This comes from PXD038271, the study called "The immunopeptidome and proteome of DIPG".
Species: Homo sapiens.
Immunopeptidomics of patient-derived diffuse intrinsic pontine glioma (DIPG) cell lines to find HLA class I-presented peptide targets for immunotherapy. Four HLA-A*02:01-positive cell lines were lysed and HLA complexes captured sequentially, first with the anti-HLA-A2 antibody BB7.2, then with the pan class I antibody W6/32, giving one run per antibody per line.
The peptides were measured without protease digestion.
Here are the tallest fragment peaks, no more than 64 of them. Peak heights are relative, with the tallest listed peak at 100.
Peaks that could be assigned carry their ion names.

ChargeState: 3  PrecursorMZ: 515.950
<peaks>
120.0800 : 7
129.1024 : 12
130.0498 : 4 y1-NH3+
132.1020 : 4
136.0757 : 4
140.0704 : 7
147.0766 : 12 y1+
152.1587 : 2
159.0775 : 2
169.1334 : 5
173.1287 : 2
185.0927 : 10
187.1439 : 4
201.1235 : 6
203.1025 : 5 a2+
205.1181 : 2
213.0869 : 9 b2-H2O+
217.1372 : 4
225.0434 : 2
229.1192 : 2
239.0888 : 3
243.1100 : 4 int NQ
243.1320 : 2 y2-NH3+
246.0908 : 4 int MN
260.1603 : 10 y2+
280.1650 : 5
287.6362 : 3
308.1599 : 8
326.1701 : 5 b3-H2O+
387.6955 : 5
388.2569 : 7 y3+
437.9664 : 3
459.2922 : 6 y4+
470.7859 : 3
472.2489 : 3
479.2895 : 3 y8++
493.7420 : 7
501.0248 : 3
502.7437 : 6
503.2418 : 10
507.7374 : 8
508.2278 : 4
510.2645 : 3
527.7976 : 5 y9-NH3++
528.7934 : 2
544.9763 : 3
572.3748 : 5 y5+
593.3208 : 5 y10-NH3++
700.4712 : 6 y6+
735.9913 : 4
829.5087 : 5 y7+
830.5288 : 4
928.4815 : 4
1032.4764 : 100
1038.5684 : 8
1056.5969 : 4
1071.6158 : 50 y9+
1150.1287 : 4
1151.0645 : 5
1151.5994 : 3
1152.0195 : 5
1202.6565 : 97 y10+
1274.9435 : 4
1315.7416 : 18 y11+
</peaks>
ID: ETIMNQEKLAKLQ (high)
Mods: none
Calculated mass: 1544.8232 Da
Share of listed intensity explained: 46%
Protein: Transcription factor BTF3 (BTF3, P20290)
Protein's organism: Homo sapiens
Order taken from the database: E1-T2